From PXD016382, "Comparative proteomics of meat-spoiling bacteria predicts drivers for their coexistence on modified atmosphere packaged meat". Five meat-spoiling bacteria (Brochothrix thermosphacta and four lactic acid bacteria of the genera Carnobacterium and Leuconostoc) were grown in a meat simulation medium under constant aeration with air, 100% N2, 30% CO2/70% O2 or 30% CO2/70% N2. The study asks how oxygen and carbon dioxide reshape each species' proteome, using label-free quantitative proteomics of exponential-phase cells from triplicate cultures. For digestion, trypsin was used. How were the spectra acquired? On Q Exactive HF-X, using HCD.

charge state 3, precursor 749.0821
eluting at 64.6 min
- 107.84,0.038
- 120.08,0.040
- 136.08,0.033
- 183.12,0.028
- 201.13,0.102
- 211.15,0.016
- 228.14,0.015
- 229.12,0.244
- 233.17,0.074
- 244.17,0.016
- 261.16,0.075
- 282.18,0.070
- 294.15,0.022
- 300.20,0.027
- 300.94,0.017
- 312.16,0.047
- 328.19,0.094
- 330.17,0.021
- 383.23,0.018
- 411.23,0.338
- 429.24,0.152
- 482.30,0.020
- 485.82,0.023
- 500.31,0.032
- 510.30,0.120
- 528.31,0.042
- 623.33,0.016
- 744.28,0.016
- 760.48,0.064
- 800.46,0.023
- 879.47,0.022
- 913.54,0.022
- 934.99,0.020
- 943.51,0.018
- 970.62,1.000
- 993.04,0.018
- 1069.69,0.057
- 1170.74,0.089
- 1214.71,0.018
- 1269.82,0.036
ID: LFVQDEDLASTILAELDKPK (0.90)
PTMs: none
Chemical formula: C101H165N23O34
Theoretical neutral mass: 2244.1889 Da
Precursor error: +15.8 ppm
Cleavages seen: 7 of 19
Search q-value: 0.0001
Protein: Glycosyltransferase family 4 protein (RAK27_07640, A0AAW9K0Y7)
Neutral mass: 2244.224 Da
Assigned peaks:
261.16  b2
233.17  a2
120.08  F immonium
800.46  y7
913.54  y8
879.47  y16++
934.99  y17-NH3++
943.51  y17++
993.04  y18++
1214.71  y11
244.17  y2